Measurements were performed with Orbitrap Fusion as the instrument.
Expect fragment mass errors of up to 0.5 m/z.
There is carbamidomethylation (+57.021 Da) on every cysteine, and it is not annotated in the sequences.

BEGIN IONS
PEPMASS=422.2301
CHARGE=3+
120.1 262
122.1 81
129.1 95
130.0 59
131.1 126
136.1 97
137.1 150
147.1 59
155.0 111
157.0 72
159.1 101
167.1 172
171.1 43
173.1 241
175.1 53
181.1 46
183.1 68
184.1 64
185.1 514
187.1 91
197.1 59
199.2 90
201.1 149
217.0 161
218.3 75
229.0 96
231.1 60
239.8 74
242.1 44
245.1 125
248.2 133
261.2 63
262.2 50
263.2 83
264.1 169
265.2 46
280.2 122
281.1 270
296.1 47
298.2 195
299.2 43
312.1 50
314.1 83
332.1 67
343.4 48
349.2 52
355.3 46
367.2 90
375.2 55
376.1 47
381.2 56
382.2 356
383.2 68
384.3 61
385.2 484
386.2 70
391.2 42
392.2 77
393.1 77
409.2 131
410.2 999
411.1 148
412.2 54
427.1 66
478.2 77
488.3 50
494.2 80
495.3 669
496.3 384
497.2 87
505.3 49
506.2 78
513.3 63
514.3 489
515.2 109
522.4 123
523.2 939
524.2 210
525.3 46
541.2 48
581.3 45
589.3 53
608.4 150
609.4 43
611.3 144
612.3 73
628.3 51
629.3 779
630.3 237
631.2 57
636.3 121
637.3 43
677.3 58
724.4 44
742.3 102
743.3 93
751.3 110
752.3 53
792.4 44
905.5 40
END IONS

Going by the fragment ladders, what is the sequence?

For precursor m/z 422.2301 and charge 3+: neutral mass 1263.668 Da.

Stepping through the y ions from the C-terminus, beginning from water plus a proton (19.018):
y(n) 185.1: +166.1 = residues left unassigned
y(n) 298.2: +113.1 = L/I
y(n) 385.2: +87.0 = S
y(n) 514.3: +129.1 = E
y(n) 629.3: +115.0 = D
y(n) 742.3: +113.0 = L/I
How far from the last y ion to MH+? 522.4 = residues left unassigned

Start at 1.007 (a proton) and follow the b series from the N-terminus:
b(n) 281.1: +280.1 = residues left unassigned
b(n) 410.2: +129.1 = E
b(n) 523.2: +113.0 = L/I
b(n) 636.3: +113.1 = L/I
b(n) 751.3: +115.0 = D

From these steps alone: <gap 280.1>ELLDESL<gap 166.1>. L stands for leucine or isoleucine, which have the same mass.

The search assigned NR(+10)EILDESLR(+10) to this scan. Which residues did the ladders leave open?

Gap 280.1 -> NR(+10) (280.152)
Gap 166.1 -> R(+10) (166.109)
The peptide's calculated mass is 1263.669 Da.

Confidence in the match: confident, 99%
Labelled peaks: y1-H2O = 167.1; y1 = 185.1; b2-H2O = 263.2; b2-NH3 = 264.1; y2-H2O = 280.2; b2 = 281.1; y2 = 298.2; b6-H2O++ or y3-H2O = 367.2; a3 = 382.2; y3 = 385.2; y3 isotope = 386.2; b3-H2O = 392.2; b3 = 410.2; b3 isotope = 411.1; a4 = 495.3; b4-H2O = 505.3; b4-NH3 = 506.2; y4 = 514.3; y4 isotope = 515.2; b4 = 523.2; b4 isotope = 524.2; y5-H2O = 611.3; y5 = 629.3; y5 isotope = 630.3; b5 = 636.3; b5 isotope = 637.3; y6 = 742.3; b6 = 751.3; b6 isotope = 752.3